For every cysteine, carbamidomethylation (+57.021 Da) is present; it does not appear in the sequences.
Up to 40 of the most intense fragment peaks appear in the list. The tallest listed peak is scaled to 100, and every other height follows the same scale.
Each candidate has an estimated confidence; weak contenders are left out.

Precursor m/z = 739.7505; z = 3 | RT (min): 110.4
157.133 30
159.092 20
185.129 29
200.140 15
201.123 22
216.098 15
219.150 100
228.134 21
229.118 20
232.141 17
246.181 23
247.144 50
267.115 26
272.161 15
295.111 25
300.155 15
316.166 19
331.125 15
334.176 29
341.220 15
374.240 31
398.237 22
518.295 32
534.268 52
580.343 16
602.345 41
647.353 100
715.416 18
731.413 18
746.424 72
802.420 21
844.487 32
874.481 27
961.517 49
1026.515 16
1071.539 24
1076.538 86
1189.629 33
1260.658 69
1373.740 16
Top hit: VFSLAVNLIAIDSQVLCGAVK
Match confidence: firm
Mods: only the fixed ones | Precursor error: +2.6 ppm | Share of listed intensity explained: 83% | Taxon: Homo sapiens | Measured neutral mass: 2216.230 Da
Ions assigned:
int LA-CO	157.133
int LA	185.129
int NL-CO	200.140
int SL	201.123
int SQ	216.098
a2+	219.150
int NL	228.134
int ID	229.118
y2+	246.181
b2+	247.144
int SLA	272.161
int AID	300.155
b3-H2O+	316.166
int DSQ	331.125
b3+	334.176
int NLI	341.220
y4+	374.240
int LAVN	398.237
b5+	518.295
y5+	534.268
y6+	647.353
b7+	731.413
y7+	746.424
b8+	844.487
y8+	874.481
y9+	961.517
y10+	1076.538
y11+	1189.629
y12+	1260.658
y13+	1373.740

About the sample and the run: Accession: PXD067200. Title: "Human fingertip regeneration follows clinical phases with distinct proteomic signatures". Biological source: Homo sapiens. Recorded for this sample: material: wound fluid; clinical group: fingertip amputation wound; treatment: silicone finger cap. Protease used: trypsin. MS instrument: Q Exactive HF.